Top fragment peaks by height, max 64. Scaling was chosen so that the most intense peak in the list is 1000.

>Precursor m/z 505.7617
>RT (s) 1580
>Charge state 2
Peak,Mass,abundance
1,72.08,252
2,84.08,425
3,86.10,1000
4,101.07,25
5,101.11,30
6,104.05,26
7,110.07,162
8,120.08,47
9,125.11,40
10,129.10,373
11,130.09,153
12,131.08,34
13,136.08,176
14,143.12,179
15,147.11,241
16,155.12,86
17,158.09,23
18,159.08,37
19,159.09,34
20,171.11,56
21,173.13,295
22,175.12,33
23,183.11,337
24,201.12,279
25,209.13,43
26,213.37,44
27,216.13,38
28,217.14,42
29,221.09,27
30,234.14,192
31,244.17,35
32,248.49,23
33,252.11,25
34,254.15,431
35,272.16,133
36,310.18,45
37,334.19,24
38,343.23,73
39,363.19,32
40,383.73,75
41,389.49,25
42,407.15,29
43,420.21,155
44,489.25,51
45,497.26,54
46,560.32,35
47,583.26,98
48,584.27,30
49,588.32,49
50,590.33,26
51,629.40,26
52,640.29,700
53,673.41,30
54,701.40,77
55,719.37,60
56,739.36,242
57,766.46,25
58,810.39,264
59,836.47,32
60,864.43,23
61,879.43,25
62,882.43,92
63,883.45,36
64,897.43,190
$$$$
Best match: LSAVGYGESK (0.99)
Molecular formula: C44H71N11O16
Precursor error: +0.8 ppm
Observed mass: 1009.509 Da
Order not shown by the fragments: none
Marked peaks:
m/z 147.11: y1
m/z 234.14: y2
m/z 363.19: y3
m/z 420.21: y4
m/z 583.26: y5
m/z 640.29: y6
m/z 739.36: y7
m/z 810.39: y8
m/z 897.43: y9
m/z 201.12: b2
m/z 272.16: b3
m/z 129.10: y1-18
m/z 130.09: y1-17
m/z 216.13: y2-18
m/z 879.43: y9-18
m/z 183.11: b2-18
m/z 254.15: b3-18
m/z 173.13: a2
m/z 244.17: a3
m/z 131.08: internal-SA-28
m/z 143.12: internal-AV-28
m/z 159.08: internal-SA
m/z 171.11: internal-AV
m/z 221.09: internal-GY
m/z 407.15: internal-GYGE
m/z 72.08: imm(V)
m/z 84.08: imm(K-17)
m/z 86.10: imm(L/I)
m/z 101.11: imm(K)
m/z 136.08: imm(Y)

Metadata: Sample: Maribacter sp. MAR_2009_72. Conditions of this sample: strain: MAR_2009_72 (DSM 29384); material: cells; medium: HaHa_100V with 0.3 g/L casamino acids; treatment: galactose; dose: 2 g/L; time: harvest at OD600 0.25. Digestion was done with trypsin. For these measurements the instrument was Q Exactive HF and fragmentation was done by HCD.